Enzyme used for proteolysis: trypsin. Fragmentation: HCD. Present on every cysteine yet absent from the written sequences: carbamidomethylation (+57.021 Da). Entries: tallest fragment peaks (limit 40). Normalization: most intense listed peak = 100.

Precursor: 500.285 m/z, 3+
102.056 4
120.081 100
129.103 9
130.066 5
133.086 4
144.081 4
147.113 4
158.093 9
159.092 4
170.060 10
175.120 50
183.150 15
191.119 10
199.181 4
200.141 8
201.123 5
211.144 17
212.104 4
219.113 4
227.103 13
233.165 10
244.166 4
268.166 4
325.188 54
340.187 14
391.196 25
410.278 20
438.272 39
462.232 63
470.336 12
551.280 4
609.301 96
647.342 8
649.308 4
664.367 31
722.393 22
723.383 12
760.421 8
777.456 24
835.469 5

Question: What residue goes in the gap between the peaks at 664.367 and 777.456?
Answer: The gap comes to 113.089. The residue that fits is leucine or isoleucine (L/I), residue mass 113.084.

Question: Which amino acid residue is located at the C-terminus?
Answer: Arginine, i.e. R.

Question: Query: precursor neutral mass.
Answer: It comes to 1497.833 Da, via (m/z − 1.00728) × 3.

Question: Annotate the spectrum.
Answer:
y1: 175.120
y3: 391.196
y4: 462.232
y5: 609.301
y6: 722.393
y7: 835.469
b2: 211.144
b3: 325.188
b4: 438.272
b6: 664.367
b7: 777.456
y1-NH3: 158.093
b6-NH3: 647.342
b7-NH3: 760.421
a2: 183.150
a4: 410.278
int FA-CO: 191.119
int FA: 219.113
int PE: 227.103
int IPE: 340.187
imm. E: 102.056
imm. F: 120.081

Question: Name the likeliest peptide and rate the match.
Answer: PLNIPELLFATDR
Match probability: 99%

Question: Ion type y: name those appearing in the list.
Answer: y1, y3, y4, y5, y6 and y7.

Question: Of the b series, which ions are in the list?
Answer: b2, b3, b4, b6 and b7.

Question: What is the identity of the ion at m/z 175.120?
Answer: m/z 175.120 is due to y1, that is, the last residue (R), charge 1+.